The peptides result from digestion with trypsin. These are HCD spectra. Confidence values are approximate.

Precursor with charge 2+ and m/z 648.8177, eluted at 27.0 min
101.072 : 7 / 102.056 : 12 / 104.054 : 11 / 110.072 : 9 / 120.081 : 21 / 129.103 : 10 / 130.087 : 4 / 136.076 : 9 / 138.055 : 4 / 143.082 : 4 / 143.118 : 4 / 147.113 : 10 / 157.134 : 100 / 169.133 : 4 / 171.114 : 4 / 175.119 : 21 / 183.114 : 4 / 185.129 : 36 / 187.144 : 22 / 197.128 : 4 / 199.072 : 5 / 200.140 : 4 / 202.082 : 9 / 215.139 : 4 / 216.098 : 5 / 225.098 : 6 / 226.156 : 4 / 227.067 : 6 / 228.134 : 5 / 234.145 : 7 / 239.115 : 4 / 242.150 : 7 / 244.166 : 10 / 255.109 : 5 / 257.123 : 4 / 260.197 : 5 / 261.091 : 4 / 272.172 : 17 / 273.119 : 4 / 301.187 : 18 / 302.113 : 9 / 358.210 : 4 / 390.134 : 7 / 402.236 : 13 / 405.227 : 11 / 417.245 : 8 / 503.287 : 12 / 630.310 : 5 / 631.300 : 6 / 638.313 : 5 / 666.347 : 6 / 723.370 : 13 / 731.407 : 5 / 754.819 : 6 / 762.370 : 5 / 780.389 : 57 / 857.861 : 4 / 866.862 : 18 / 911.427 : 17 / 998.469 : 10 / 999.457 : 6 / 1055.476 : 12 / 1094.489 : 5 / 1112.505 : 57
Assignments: 147.113 (y(1)+ +K), 244.166 (y(2)+ +P), 301.187 (y(3)+ +G), 402.236 (y(4)+ +T), 503.287 (y(5)+ +T), 666.347 (y(6)+ +Y), 723.370 (y(7)+ +G), 780.389 (y(8)+ +G), 911.427 (y(9)+ +M), 998.469 (y(10)+ +S), 1055.476 (y(11)+ +G), 1112.505 (y(12)+ +G), 185.129 (b(2)+ +AL), 242.150 (b(3)+ +G), 129.103 (y(1)-H2O+), 130.087 (y(1)-NH3+), 226.156 (y(2)-H2O+), 762.370 (y(8)-H2O+), 1094.489 (y(12)-H2O+), 157.134 (a(2)+), 143.118 (LG-CO internal), 171.114 (LG internal), 202.082 (GGS internal), 228.134 (LGG internal), 104.054 (imm(M)), 136.076 (imm(Y))
Leading candidate: ALGGSMGGYTTGPK
ID confidence: 99%
Mods: none
Monoisotopic mass: 1295.6180 Da
Error: +2.2 ppm
Explained intensity: 61%
Cleavages seen: 12 of 13
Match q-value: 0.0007
Measured neutral mass: 1295.621 Da
Residues whose order the peaks leave open: A1-L2